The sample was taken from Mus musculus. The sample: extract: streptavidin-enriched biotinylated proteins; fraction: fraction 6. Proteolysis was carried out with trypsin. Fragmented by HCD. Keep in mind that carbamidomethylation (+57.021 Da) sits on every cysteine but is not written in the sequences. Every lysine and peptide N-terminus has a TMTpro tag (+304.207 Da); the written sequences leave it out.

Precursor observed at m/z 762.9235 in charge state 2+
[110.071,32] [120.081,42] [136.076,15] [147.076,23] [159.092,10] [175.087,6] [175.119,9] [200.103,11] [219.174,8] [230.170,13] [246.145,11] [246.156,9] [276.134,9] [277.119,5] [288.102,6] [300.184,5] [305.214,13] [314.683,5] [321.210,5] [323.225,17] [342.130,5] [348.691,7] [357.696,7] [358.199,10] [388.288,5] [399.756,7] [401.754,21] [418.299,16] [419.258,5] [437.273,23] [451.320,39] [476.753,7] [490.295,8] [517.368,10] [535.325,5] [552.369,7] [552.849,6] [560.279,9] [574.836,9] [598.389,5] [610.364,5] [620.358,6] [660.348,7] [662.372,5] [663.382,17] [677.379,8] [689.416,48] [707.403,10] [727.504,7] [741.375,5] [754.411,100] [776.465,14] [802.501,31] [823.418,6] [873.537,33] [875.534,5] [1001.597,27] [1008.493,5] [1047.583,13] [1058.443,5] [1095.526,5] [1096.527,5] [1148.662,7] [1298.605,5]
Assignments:
- 147.08: y(1)
- 246.15: y(2)
- 418.30: b(1)
- 517.37: b(2)
- 689.42: b(4)
- 802.50: b(5)
- 873.54: b(6)
- 1001.60: b(7)
- 1148.66: b(8)
- 754.41: precursor-NH3++
- 200.10: internal AQ
- 276.13: internal QF
- 120.08: Imm-F
- 305.21: cleaved tag
Match: IVGDLAQFMVQ (prob. 99%)
Modifications: only the fixed ones
Formula: C63[13C]7H114N14[15N]2O19S
Share of listed intensity explained: 45%
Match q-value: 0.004
Observed mass: 1523.832 Da
Specificity: one end was not made by the enzyme
Order not shown by the fragments: G3-D4